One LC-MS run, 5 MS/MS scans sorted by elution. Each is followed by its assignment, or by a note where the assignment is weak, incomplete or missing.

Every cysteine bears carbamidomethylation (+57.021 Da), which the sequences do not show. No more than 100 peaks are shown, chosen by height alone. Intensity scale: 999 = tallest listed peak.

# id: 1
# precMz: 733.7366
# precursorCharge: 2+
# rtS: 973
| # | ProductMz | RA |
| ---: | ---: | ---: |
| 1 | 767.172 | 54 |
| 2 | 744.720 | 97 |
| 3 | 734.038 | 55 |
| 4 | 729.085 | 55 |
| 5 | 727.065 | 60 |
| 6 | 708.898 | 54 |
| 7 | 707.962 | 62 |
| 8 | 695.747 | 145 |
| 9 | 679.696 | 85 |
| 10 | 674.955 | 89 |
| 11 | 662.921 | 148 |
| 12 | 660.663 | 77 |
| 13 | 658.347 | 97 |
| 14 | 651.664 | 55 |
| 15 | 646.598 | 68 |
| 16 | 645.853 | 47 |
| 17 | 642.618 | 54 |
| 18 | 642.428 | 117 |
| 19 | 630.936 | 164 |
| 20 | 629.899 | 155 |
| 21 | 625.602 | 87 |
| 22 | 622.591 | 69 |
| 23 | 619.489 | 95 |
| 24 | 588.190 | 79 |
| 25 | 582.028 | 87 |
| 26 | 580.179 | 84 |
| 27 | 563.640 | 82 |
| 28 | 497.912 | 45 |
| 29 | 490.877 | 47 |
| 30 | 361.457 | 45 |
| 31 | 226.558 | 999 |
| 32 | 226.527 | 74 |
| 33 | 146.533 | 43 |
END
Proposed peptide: unassigned

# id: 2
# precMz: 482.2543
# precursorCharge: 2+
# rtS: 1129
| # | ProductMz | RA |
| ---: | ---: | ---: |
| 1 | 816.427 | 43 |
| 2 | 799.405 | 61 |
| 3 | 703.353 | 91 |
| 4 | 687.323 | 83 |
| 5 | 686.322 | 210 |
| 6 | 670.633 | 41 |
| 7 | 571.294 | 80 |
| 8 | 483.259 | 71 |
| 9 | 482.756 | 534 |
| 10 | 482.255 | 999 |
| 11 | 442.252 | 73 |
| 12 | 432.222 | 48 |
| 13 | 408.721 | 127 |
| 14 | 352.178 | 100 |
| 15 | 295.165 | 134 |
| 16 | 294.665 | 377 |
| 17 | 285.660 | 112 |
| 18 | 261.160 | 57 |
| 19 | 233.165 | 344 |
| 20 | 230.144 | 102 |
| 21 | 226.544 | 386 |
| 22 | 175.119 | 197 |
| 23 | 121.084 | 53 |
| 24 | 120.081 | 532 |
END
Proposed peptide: FLDEGARR
Reliability: 95%
Next best: none
Annotation: prec 2+ 482.255, prec 2+ isotope 482.756, F immonium 120.081, y5 2+ 294.665, a2 233.165, y6-NH3 686.322, y1 175.119, y5 2+ isotope 295.165, y7 2+ 408.721, y5-H2O 2+ 285.660, y4 2+ 230.144, y6 2+ 352.178, y6 703.353, y6-NH3 isotope 687.323, y5-NH3 571.294, y4-NH3 442.252, prec 2+ 2nd isotope 483.259, y7-NH3 799.405, b2 261.160, F immonium isotope 121.084, y7 816.427

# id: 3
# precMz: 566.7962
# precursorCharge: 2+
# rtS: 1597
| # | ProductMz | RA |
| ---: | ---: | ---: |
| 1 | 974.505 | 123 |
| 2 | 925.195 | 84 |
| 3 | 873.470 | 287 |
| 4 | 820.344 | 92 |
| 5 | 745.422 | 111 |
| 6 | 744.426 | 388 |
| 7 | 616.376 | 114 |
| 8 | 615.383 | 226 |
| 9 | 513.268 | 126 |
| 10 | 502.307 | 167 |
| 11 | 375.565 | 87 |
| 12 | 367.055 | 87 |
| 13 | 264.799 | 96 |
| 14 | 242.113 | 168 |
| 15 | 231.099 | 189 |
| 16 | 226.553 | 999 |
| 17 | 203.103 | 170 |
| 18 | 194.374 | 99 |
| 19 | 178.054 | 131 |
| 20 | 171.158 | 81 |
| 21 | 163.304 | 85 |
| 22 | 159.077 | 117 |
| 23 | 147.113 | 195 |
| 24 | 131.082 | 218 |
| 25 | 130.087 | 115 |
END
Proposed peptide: ASTEELNAAVK
Reliability: 99%
Next best: none
Annotation: y7 744.426, y8 873.470, y6 615.383, a2 131.082, y1 147.113, internal-TE 231.099, internal-TE-CO 203.103, b3-H2O 242.113, y9 974.505, b2 159.077, y1-NH3 130.087

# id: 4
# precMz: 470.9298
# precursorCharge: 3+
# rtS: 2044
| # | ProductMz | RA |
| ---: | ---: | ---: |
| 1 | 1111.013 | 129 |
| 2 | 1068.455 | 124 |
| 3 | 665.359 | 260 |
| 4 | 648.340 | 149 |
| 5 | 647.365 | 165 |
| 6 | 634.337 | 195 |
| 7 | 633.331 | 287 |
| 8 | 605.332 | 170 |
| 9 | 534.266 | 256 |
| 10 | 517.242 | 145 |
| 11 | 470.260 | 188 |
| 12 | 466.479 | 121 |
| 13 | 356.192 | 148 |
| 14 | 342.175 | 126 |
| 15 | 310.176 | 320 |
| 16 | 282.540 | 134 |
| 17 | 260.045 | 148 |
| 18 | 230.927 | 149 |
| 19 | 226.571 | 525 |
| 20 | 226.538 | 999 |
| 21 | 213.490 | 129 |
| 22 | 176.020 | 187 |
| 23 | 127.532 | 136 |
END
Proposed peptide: KYGGQVLQVQYK
Reliability: 90%
Next best: none
Annotation: y2 310.176, b6 633.331, y5 665.359, b5 534.266, b6 isotope 634.337, y5-NH3 648.340, internal-QVQ 356.192, b5-NH3 517.242, internal-GGQV 342.175

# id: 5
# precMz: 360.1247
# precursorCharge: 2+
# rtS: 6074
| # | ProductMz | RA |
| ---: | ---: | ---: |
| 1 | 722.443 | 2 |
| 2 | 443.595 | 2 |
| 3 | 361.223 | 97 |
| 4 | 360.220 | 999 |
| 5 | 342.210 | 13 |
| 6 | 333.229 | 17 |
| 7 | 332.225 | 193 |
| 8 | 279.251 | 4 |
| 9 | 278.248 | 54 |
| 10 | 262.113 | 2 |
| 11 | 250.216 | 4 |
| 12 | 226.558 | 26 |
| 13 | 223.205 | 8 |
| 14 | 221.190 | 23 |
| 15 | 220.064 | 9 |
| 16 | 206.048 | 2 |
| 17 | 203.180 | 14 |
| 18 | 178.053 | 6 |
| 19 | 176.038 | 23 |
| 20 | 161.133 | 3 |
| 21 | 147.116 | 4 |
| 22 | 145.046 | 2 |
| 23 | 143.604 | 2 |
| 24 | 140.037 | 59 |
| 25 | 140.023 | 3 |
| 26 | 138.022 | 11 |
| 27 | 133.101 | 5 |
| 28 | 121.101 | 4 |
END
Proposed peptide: unknown

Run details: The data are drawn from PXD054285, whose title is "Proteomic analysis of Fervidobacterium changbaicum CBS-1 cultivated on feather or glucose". Sample: Fervidobacterium changbaicum. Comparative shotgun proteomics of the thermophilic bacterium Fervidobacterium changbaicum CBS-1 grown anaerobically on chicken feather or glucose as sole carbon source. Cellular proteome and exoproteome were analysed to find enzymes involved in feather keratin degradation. Conditions of this sample: strain: CBS-1; genome: CP026721. Digestion of the proteins employed trypsin. Instrument of acquisition: Orbitrap Exploris 480.